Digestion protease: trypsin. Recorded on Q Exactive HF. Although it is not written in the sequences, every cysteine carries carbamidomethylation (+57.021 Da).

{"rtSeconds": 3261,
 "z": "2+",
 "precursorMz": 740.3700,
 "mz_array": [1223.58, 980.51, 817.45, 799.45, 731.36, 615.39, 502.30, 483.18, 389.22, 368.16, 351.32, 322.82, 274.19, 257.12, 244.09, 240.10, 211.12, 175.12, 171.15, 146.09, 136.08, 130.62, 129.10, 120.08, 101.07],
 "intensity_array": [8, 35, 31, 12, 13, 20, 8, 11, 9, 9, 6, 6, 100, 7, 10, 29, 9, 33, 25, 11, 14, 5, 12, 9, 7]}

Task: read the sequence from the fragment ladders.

Precursor m/z 740.3700, charge 2+, neutral mass 1478.725 Da.

y series, C-terminal residue first, counted from water plus a proton (19.018):
y1 175.12: +156.10 = R
y2 274.19: +99.07 = V
y3 389.22: +115.03 = D
y4 502.30: +113.08 = L/I
y5 615.39: +113.09 = L/I
y ion 817.45: +202.06 = a gap (could be A + M, or D + S, in either order)
y ion 980.51: +163.06 = Y
y ion 1223.58: +243.07 = a gap (could be D + Q, or E + N, in either order)
From the last y ion to the intact peptide (MH+): 256.15 = a gap (could be K + Q, in either order)

Partial sequence: (256.15 Da)(243.07 Da)Y(202.06 Da)LLDVR. L = Leu or Ile.

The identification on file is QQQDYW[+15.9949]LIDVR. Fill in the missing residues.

- QQ: calculated 256.117, observed 256.15
- QD: calculated 243.086, observed 243.07
- W[+15.9949]: calculated 202.074, observed 202.06
Calculated mass 1478.715 Da; observed 1478.725 Da.

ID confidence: 90%
Interpreted peaks:
* 274.19 = y2
* 980.51 = y7
* 175.12 = y1
* 817.45 = y6
* 240.10 = b2-NH3
* 615.39 = y5
* 136.08 = imm Y
* 731.36 = prec-H2O^2
* 799.45 = y6-H2O
* 483.18 = b4-NH3
* 244.09 = int. QD
* 389.22 = y3
* 368.16 = b3-NH3
* 502.30 = y4
* 1223.58 = y9
* 257.12 = b2
* 101.07 = a1